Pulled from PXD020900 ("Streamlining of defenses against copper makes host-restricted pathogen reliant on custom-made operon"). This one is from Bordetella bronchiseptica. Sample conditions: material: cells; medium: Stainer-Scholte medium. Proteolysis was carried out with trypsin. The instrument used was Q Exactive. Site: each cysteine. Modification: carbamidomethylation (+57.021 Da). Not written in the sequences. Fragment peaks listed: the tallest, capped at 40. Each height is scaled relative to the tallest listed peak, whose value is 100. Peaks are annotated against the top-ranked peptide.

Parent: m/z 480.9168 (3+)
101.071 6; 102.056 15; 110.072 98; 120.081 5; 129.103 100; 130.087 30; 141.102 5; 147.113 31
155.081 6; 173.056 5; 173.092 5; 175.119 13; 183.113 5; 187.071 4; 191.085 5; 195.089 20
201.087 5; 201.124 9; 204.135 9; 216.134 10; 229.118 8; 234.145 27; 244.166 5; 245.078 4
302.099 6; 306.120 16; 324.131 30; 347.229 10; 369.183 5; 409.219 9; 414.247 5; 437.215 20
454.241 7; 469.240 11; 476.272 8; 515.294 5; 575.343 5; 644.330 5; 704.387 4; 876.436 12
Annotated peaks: 102.056 imm. E; 110.072 imm. H; 129.103 y1-H2O; 130.087 y1-NH3; 147.113 y1; 173.056 GD internal; 183.113 LS-H2O internal; 187.071 GE internal; 195.089 b2; 201.124 LS internal; 216.134 y2-H2O; 229.118 EV internal; 234.145 y2; 245.078 DE internal; 302.099 GDE internal; 306.120 b3-H2O; 324.131 b3; 347.229 y3; 369.183 b7^2; 409.219 a4; 437.215 b4; 476.272 y4; 575.343 y5; 704.387 y6; 876.436 y8
Candidates:
1. HGEIKGDEVELSK [99%]
Modifications: none
Formula: C61H101N17O23
Share of listed intensity explained: 84%
Bonds covered: 10 of 12
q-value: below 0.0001
Protein match: ATP-dependent Clp protease ATP-binding subunit ClpX (clpX, Q7WK82)